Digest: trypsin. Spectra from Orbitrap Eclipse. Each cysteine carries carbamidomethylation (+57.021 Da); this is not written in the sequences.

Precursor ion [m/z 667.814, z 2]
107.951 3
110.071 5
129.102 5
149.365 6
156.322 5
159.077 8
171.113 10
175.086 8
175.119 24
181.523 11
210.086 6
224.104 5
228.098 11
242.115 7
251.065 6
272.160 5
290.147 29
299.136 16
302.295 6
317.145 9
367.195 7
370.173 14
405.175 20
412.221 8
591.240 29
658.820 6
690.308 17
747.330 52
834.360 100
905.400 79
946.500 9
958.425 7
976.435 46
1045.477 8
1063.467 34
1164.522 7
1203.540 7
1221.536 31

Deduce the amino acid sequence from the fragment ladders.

The precursor at m/z 667.814 with charge 2+ has a neutral mass of 1333.613 Da.

Starting from water plus a proton (19.018), the y series reads from the C-terminus:
y1 175.119: +156.101 = R
y2 290.147: +115.028 = D
y3 405.175: +115.028 = D
y? 591.240: +186.065 = possibly W, or A + D, or E + G (order not shown)
y? 690.308: +99.068 = V
y? 747.330: +57.022 = G
y? 834.360: +87.030 = S
y? 905.400: +71.040 = A
y? 976.435: +71.035 = A
y? 1063.467: +87.032 = S
y? 1164.522: +101.055 = T
y? 1221.536: +57.014 = G
MH+ - last y ion: 113.08 = L/I

Stepping through the b ions from the N-terminus, beginning from a proton (1.007):
b2 171.113: +170.106 = possibly A + V, or G + L/I (order not shown)
b3 272.160: +101.047 = T
b? 1045.477: +773.317 = an unresolved gap
Going from the last b ion to the whole peptide (MH+ minus water): 271.13 = possibly D + R (order not shown)

Result: LGTSAASGV<186.065>DDR, incomplete where a mass is shown. L stands for leucine or isoleucine, which have the same mass.

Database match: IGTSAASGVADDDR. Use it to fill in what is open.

186.065 = AD (calculated 186.064)
The whole peptide comes to 1333.611 Da, against 1333.613 measured.

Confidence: 99%
Matched peaks: y1 175.119, y2 290.147, y3 405.175, y5 591.240, y6 690.308, y7 747.330, y8 834.360, y9 905.400, y10 976.435, y11 1063.467, y12 1164.522, y13 1221.536, b2 171.113, b3 272.160, b12 1045.477, y10-H2O 958.425, y13-H2O 1203.540, b5-H2O 412.221, int GT 159.077, int GTSA 317.145